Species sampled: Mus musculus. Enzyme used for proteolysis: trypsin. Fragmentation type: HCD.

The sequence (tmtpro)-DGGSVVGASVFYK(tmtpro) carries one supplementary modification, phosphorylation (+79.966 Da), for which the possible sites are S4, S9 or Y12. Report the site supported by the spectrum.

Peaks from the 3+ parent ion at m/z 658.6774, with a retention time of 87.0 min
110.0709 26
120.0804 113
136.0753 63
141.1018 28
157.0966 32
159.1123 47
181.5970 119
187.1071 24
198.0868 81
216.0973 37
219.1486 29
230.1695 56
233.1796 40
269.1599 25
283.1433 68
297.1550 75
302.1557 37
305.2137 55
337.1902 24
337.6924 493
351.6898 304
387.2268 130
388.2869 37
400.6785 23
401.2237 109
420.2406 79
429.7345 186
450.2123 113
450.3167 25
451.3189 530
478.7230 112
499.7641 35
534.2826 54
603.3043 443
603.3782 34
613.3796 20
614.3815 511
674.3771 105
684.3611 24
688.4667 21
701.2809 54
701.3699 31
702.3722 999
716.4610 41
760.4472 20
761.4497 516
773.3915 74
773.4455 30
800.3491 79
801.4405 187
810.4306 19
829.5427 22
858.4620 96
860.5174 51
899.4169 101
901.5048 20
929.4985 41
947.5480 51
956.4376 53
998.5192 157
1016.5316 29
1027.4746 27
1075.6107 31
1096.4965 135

The evidence from b4 at 701.2809, b5 at 800.3491 and b6 at 899.4169 fits S4 and not S9. A modification at S4 accounts for y2 at 614.3815, y3 at 761.4497 and b6 at 899.4169, whereas one at Y12 does not. Site: S4. Peptide: (tmtpro)-DGGS(ph)VVGASVFYK(tmtpro).

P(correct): 99%
Peak identities:
451.32 y1 +K(tmtpro)
614.38 y2 +Y
761.45 y3 +F
860.52 y4 +V
947.55 y5 +S
1075.61 y7 +GA
420.24 b1 +(tmtpro)-D
534.28 b3 +GG
701.28 b4 +S(ph)
800.35 b5 +V
899.42 b6 +V
956.44 b7 +G
1027.47 b8 +A
603.30 b4-H3PO4
702.37 b5-H3PO4
801.44 b6-H3PO4
858.46 b7-H3PO4
929.50 b8-H3PO4
1016.53 b9-H3PO4
1096.50 b9-H2O
157.10 internal-VG
159.11 internal-SV-CO
187.11 internal-SV
198.09 internal-GAS-H2O
216.10 internal-GAS
120.08 imm F
136.08 imm Y
305.21 whole tag